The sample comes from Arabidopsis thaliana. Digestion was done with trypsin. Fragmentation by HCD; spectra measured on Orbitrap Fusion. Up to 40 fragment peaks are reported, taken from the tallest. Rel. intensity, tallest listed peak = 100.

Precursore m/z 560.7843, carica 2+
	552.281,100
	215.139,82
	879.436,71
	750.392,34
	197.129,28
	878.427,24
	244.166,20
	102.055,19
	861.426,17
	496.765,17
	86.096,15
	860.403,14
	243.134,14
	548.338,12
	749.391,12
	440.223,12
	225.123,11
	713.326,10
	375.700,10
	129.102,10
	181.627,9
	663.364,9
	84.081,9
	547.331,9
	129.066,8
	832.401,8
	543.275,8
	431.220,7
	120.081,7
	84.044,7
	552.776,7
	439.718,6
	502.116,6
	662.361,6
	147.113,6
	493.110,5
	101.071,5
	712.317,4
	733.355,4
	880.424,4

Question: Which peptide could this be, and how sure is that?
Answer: EIESDRFPK (confidence 0.99)

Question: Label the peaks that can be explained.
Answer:
147.113  y1 +K
244.166  y2 +P
547.331  y4 +RF
662.361  y5 +D
749.391  y6 +S
878.427  y7 +E
439.718  y7++
243.134  b2 +EI
129.102  y1-H2O
861.426  y7-NH3
225.123  b2-H2O
712.317  b6-H2O
102.055  a1
215.139  a2
552.281  precursor-NH3++
84.044  imm(E-H2O)
84.081  imm(K-NH3)
86.096  imm(L/I)
120.081  imm(F)

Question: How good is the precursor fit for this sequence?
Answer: Computed m/z 560.7853, giving -1.8 ppm error.

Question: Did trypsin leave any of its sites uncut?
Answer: 1; cleavage was missed after R6.